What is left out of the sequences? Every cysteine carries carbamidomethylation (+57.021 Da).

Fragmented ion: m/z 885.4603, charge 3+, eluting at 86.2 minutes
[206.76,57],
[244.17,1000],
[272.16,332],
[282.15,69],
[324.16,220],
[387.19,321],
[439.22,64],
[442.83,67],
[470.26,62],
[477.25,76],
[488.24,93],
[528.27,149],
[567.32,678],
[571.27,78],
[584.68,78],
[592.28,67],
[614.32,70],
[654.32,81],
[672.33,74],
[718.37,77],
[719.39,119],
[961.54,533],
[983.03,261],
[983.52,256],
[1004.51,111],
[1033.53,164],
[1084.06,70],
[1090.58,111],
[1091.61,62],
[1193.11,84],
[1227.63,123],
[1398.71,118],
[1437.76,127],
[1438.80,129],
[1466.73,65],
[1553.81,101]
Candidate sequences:
1. K[Lactyl]ADTTTPTTIDPIHEPPSLPPEPK, 0.90
PTMs: lactylation on K1
Formula: C118H188N28O41
Calculated mass: 2653.3487 Da
Precursor mass error: +3.9 ppm
Cleavages seen: 12 of 23
Protein: Bromodomain-containing protein 4 (BRD4, O60885)
Location: 291-314
Species: Homo sapiens
Fragment matches: {"244.17": "y2", "272.16": "b2", "282.15": "internal PPS", "324.16": "internal EPP", "387.19": "b3", "470.26": "y4", "477.25": "internal PIHE", "488.24": "b4", "528.27": "internal PTTID", "567.32": "y5", "571.27": "b5-H2O", "614.32": "y11++", "672.33": "b6-H2O", "719.39": "y13++", "961.54": "y9", "983.03": "y18++", "1033.53": "y19++", "1084.06": "y20++", "1090.58": "y10", "1227.63": "y11", "1437.76": "y13"}

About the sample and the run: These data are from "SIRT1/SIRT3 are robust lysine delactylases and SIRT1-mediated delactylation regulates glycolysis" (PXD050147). Organism(s): Homo sapiens. The study asks whether the sirtuins SIRT1 and SIRT3 remove lysine lactylation (Kla) and which proteins they target. Proteins from wild-type, SIRT1 knockout and SIRT3 knockout HepG2 cells were digested, and lactylated or acetylated peptides were enriched with pan-specific antibodies and quantified. Sample conditions: strain: HepG2; material: cells; health: hepatoblastoma; genotype: wild type; extract: lysine lactylation peptide enrichment (pan anti-Kla). The digestion used trypsin. Instrument and fragmentation method: Q Exactive HF, HCD.